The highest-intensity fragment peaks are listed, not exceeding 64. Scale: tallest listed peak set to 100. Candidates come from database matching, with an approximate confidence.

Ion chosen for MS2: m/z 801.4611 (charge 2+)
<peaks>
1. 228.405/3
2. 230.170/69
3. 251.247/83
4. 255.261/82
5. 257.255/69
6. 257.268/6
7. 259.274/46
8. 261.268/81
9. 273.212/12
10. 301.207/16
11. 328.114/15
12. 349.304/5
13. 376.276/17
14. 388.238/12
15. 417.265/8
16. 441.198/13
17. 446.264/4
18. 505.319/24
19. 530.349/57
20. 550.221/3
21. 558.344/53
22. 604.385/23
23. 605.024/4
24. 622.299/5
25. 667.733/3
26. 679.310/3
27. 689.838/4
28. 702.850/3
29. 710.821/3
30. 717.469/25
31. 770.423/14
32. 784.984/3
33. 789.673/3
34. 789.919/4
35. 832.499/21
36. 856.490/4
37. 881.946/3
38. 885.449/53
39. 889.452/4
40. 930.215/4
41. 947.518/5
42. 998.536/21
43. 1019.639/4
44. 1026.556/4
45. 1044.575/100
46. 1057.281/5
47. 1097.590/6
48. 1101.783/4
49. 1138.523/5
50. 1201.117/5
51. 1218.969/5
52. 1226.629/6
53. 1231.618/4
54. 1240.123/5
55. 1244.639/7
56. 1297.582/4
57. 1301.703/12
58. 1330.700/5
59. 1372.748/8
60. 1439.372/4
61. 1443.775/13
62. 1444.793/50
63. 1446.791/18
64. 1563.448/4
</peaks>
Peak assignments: [(376.276, "y1 +K[TMT6plex]"), (505.319, "y2 +E"), (604.385, "y3 +V"), (717.469, "y4 +L"), (832.499, "y5 +D"), (947.518, "y6 +D"), (1044.575, "y7 +P"), (1301.703, "y10 +SGI"), (301.207, "b1 +[TMT6plex]-A"), (388.238, "b2 +S"), (558.344, "b4 +GI"), (770.423, "b6 +PD"), (885.449, "b7 +D"), (998.536, "b8 +L"), (1097.590, "b9 +V"), (1026.556, "y7-H2O"), (273.212, "a1"), (417.265, "a3"), (530.349, "a4"), (328.114, "internal PDD"), (441.198, "internal IPDD"), (230.170, "tag ion")]
Best hit: [TMT6plex]-ASGIPDDLVEK[TMT6plex]
Est. probability: 0.99
PTMs: a TMT 6/10/11-plex tag on the N-terminus and a TMT 6/10/11-plex tag on K11
Elemental formula: C65[13C]8H122N14[15N]2O23
Explained intensity: 50%
Bonds covered: 9 of 10
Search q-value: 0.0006
Protein match: Uncharacterized protein (MGAL_10B091240, A0A8B6BMA1)
Residues: 24-34
Organism: Mytilus galloprovincialis
Order not shown by the fragments: G3-I4

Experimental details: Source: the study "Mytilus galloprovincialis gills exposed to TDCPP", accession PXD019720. Source species: Mytilus galloprovincialis. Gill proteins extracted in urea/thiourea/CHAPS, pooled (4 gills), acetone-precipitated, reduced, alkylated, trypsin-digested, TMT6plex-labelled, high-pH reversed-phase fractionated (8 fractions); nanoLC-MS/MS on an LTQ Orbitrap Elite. Protein cleavage by trypsin. Spectra from LTQ Orbitrap Elite.